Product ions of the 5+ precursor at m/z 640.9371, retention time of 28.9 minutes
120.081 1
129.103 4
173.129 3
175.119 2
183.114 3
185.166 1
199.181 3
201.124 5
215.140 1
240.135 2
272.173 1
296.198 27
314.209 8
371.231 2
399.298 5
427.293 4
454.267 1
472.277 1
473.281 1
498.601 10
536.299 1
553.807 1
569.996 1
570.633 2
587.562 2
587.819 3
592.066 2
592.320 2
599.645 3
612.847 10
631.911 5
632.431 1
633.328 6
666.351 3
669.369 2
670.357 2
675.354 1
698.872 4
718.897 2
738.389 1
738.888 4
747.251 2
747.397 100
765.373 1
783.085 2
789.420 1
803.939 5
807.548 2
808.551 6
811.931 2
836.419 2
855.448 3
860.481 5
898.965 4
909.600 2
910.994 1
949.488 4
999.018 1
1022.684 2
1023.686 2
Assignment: VKSTFSDAPGTLVTSSGEVYKGTIDITRDR, good
Chemical formula: C138H226N38O49
Monoisotopic mass: 3199.6361 Da
Explained intensity: 13%
Backbone bonds with an ion: 10 of 29
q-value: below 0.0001
Protein: Aspartokinase (SAMN02745219_00325, A0A1M6B6H7)
Protein positions: 233-262
Order taken from the database: V1-D7, P9-L12, G17-E18, Y20-D29
Labelled peaks: 120.081 is F immonium; 175.119 is y1; 570.633 is y15 3+; 599.645 is y16 3+; 633.328 is y17 3+; 666.351 is y18 3+; 669.369 is y11 2+; 718.897 is y12 2+; 765.373 is b7; 811.931 is y14 2+; 836.419 is b8; 855.448 is y15 2+; 898.965 is y16 2+; 949.488 is y17 2+; 999.018 is y18 2+

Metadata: The sample was sourced from Desulfofundulus sp. TPOSR. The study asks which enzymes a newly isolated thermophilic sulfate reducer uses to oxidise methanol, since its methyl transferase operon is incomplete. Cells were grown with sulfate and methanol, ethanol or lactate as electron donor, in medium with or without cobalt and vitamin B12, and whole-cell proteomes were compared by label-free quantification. The sample: strain: TPOSR (DSM 110707); genome: GCF_011393055.1; material: cells; treatment: lactate (20 mM) as electron donor; time: mid-exponential phase. Protease: trypsin. Data were collected with HCD fragmentation on Orbitrap Exploris 480.